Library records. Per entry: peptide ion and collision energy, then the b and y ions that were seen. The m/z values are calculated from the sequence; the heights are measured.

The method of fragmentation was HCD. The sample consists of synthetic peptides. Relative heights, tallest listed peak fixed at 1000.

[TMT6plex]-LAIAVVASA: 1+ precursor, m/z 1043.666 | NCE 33
343.254/220 = b1
414.291/470 = b2
527.375/550 = b3
598.413/1000 = b4
697.481/930 = b5
796.549/590 = b6
867.586/320 = b7
954.619/100 = b8

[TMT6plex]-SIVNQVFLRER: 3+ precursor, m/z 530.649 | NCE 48
175.119/450 = y1
304.162/130 = y2
317.202/630 = b1
360.711/30 = y5 2+
410.245/20 = y6 2+
430.286/1000 = b2
460.263/20 = y3
474.275/10 = y7 2+
529.355/480 = b3
531.296/30 = y8 2+
573.347/20 = y4
580.830/20 = y9 2+
643.398/290 = b4
720.415/40 = y5
771.456/90 = b5
819.484/10 = y6

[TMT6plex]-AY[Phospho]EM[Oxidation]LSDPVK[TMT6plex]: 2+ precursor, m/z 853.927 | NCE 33
301.207/60 = b1
376.276/220 = y1
475.344/20 = y2
544.237/40 = b2
572.397/1000 = y3
673.280/60 = b3
687.424/40 = y4
774.456/40 = y5
820.315/20 = b4
887.540/30 = y6
933.399/20 = b5
1135.458/190 = b7
1331.579/20 = b9

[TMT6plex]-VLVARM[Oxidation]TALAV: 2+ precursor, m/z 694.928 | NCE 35
118.086/133 = y1
189.123/333 = y2
329.239/1000 = b1
384.768/267 = b5 2+
442.323/467 = b2
458.286/67 = b6 2+
508.810/67 = b7 2+
541.391/467 = b3
544.328/333 = b8 2+
600.870/600 = b9 2+
612.428/333 = b4
636.389/533 = b10 2+
947.534/67 = y9
1060.618/133 = y10